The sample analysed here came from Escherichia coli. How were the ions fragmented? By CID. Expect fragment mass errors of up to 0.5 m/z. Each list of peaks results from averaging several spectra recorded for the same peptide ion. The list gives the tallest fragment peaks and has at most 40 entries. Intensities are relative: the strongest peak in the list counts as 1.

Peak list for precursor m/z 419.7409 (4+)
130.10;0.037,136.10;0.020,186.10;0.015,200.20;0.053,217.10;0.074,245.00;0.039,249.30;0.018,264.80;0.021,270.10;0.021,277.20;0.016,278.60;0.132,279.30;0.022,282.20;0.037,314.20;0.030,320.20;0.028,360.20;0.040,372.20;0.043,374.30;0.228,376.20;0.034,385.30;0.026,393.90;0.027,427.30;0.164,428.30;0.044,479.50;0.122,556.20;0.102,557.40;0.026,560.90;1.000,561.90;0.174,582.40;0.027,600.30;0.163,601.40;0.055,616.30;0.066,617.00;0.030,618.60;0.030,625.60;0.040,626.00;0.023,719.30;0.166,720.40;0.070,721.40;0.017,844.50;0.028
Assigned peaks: 130.10 = y1-NH3 | 136.10 = Y immonium | 186.10 = b2 | 278.60 = b5++ | 314.20 = b3 | 360.20 = b6++ | 374.30 = y6++ or y9+++ | 427.30 = b4 | 428.30 = b4 13C | 479.50 = y8++ | 556.20 = b5 | 560.90 = y9++ | 582.40 = y5-H2O | 600.30 = y5 | 601.40 = y5 13C | 616.30 = y10-H2O++ | 719.30 = b6 | 720.40 = b6 13C | 844.50 = y7
Peptide: KGQIEYIPFPDKLK
Conf.: 0.99
Mods: none | Formula: C80H126N18O21 | Monoisotopic mass: 1674.9345 Da | Bond coverage: 7 of 13 | Protein's organism: Escherichia coli